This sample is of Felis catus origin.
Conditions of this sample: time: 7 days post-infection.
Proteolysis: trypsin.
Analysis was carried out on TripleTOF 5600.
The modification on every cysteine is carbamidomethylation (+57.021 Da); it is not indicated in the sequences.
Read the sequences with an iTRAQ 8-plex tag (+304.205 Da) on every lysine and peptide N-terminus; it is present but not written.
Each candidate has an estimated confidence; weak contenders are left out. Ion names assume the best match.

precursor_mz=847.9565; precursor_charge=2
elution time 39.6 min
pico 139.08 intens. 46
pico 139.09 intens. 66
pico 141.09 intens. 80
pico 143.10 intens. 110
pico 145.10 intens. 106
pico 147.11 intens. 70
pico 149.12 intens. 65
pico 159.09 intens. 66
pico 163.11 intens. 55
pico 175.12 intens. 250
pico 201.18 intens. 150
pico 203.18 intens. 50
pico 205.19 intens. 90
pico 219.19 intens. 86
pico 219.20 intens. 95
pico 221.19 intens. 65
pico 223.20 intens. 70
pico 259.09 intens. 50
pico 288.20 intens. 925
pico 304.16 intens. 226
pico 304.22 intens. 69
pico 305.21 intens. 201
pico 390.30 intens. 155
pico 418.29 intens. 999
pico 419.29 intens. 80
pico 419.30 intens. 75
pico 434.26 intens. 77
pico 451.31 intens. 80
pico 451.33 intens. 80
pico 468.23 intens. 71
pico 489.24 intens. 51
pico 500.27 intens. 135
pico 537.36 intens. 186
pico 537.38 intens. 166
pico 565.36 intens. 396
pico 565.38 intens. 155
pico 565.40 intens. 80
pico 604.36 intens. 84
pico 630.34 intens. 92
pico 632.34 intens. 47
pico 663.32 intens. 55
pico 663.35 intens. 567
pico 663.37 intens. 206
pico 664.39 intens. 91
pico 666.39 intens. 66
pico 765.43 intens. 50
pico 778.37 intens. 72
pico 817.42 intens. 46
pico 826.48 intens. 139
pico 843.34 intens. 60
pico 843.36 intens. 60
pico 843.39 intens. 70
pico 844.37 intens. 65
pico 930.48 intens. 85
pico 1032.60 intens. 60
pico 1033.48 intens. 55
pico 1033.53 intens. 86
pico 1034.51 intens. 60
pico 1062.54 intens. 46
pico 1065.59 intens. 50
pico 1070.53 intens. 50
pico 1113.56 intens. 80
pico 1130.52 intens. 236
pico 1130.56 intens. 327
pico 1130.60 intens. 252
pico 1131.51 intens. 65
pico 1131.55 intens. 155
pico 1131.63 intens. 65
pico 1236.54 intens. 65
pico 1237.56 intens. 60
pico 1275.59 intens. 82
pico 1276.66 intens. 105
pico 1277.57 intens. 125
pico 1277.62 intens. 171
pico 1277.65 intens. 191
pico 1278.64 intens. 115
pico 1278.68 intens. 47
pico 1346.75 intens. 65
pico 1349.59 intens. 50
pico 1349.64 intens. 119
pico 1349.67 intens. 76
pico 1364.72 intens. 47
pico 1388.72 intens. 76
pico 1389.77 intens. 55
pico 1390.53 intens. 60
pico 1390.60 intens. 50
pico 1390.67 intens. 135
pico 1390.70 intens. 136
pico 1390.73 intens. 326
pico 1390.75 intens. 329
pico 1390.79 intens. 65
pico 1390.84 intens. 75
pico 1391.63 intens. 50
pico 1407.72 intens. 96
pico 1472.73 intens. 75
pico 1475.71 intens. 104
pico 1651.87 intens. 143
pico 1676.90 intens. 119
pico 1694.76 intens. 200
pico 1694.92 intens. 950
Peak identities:
* 175.12 = y1
* 288.20 = y2
* 663.35 = y5
* 778.37 = y6
* 1033.48 = y9
* 1130.56 = y10
* 1277.62 = y11
* 418.29 = b1
* 565.36 = b2
* 1407.72 = b10
* 390.30 = a1
* 537.38 = a2
Peptide: LFPPSADYPDLR
Posterior probability: 0.99
Mods: only the fixed ones
Formula: C72[13C]7H119N18[15N]O22
Matched intensity: 31%
Protein: Creatine kinase S-type, mitochondrial (CKMT2, A0ABI7Z3B1)
Organism: Felis catus
Precursor neutral mass: 1693.898 Da